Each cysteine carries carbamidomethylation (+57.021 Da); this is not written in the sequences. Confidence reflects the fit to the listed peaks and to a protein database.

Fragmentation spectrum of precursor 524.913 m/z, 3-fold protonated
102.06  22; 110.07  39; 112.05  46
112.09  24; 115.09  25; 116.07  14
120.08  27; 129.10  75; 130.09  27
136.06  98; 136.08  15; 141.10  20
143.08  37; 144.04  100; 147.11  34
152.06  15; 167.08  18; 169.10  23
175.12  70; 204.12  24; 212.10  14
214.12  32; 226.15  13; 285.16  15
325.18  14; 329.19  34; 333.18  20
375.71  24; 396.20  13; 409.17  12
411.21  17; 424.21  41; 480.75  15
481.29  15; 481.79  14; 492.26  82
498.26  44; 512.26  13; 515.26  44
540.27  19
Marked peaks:
492.26 prec-H3PO4 3+
175.12 y1
515.26 y4
424.21 b7-H3PO4 2+
112.09 imm(R-NH3)
102.06 imm(E)
480.75 b8-H3PO4 2+
212.10 a2
325.18 b5 2+
396.20 b3
What it could be:
1. [-17.0265]-QQRPRES[+79.9663]LPNER (90%)
Mods: cyclisation to pyroglutamate on the N-terminus and phosphorylation on S7
Molecular formula: C61H102N23O24P
Calculated monoisotopic mass: 1571.7206 Da
Backbone bonds with an ion: 4 of 11
Species: Neurospora crassa
Precursor neutral mass: 1571.717 Da
Residues whose order the peaks leave open: Q1-R3, P4-R5, E6-L8, P9-E11

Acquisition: The sample was obtained from Neurospora crassa. Digestion of the proteins employed trypsin. Recorded on Q Exactive.